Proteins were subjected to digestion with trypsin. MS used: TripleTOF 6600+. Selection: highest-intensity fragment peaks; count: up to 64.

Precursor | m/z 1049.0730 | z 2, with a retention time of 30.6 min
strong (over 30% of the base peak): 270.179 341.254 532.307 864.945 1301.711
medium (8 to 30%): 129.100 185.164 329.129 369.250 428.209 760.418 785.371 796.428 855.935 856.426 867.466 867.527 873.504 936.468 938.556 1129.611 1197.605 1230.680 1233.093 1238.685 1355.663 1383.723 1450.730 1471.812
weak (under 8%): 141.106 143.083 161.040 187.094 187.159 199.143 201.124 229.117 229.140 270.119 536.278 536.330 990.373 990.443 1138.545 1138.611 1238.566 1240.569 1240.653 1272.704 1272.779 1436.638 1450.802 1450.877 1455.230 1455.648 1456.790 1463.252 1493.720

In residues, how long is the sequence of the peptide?
20 residues in total.

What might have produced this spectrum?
{"LVGVPC[+57.0215]AVATQQILDGTLNK": "99%"}

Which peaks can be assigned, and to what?
532.307 → y5
760.418 → y7
873.504 → y8
1129.611 → y10
1230.680 → y11
1301.711 → y12
1471.812 → y14
864.945 → y16^2
270.179 → b3
369.250 → b4
796.428 → b8
867.466 → b9
1450.802 → b14
129.100 → y1-H2O
1383.723 → y13-NH3
855.935 → y16-H2O^2
856.426 → y16-NH3^2
185.164 → a2
341.254 → a4
201.124 → LD-CO internal
229.117 → LD internal
329.129 → PC[+57.0215]A internal

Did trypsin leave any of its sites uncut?
Zero.

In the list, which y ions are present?
y5, y7, y8, y10, y11, y12, y14 and y16.

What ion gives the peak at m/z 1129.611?
The ion observed at m/z 1129.611 is y10. It represents the last 10 residues (QQILDGTLNK), charge 1+.